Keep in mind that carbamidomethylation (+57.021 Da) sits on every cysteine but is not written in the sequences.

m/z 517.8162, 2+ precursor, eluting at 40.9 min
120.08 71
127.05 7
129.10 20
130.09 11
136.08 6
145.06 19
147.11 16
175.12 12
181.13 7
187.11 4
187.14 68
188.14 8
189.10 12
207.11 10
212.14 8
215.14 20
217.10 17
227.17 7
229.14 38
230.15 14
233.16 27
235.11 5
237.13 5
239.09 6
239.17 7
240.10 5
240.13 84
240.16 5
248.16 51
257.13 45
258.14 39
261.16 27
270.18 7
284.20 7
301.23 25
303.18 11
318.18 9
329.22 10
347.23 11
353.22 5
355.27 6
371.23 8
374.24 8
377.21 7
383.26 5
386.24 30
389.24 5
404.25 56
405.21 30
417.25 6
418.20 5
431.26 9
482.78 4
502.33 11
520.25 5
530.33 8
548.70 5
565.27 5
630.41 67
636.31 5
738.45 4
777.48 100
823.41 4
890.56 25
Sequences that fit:
  [+43.0058]-TLFLLGVTK, probable
PTMs: carbamylation on the N-terminus
Mass error: +0.6 ppm
Intensity explained: 65%
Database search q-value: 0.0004
Observed mass: 1033.618 Da
Order taken from the database: none
Ion assignments:
120.08 71 immonium F
127.05 7 unassigned
129.10 20 y1-H2O
130.09 11 y1-NH3
136.08 6 unassigned
145.06 19 b1
147.11 16 y1
175.12 12 unassigned
181.13 7 unassigned
187.11 4 unassigned
187.14 68 unassigned
188.14 8 unassigned
189.10 12 unassigned
207.11 10 unassigned
212.14 8 unassigned
215.14 20 unassigned
217.10 17 unassigned
227.17 7 internal LL
229.14 38 unassigned
230.15 14 a2
233.16 27 internal LF-CO
235.11 5 unassigned
237.13 5 unassigned
239.09 6 unassigned
239.17 7 unassigned
240.10 5 unassigned
240.13 84 b2-H2O
240.16 5 unassigned
248.16 51 y2
257.13 45 unassigned
258.14 39 b2
261.16 27 internal LF
270.18 7 internal LGV
284.20 7 internal LLG
301.23 25 unassigned
303.18 11 unassigned
318.18 9 unassigned
329.22 10 y3-H2O
347.23 11 y3
353.22 5 unassigned
355.27 6 unassigned
371.23 8 internal LGVT
374.24 8 internal LFL
377.21 7 unassigned
383.26 5 internal LLGV
386.24 30 y4-H2O
389.24 5 y7++
404.25 56 y4
405.21 30 b3
417.25 6 unassigned
418.20 5 unassigned
431.26 9 internal FLLG
482.78 4 unassigned
502.33 11 unassigned
520.25 5 unassigned
530.33 8 unassigned
548.70 5 unassigned
565.27 5 unassigned
630.41 67 y6
636.31 5 unassigned
738.45 4 unassigned
777.48 100 y7
823.41 4 unassigned
890.56 25 y8

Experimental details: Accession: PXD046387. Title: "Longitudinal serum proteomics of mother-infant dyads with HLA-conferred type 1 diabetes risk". The origin of the sample is Homo sapiens. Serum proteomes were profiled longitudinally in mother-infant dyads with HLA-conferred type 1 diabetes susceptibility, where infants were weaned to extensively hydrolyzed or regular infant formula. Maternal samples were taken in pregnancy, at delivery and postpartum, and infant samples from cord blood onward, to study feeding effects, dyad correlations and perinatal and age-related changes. Recorded for this sample: material: serum; clinical group: HLA-conferred type 1 diabetes risk; time: time of delivery. Enzyme: trypsin. Acquisition details: instrument Q Exactive HF, fragmentation HCD.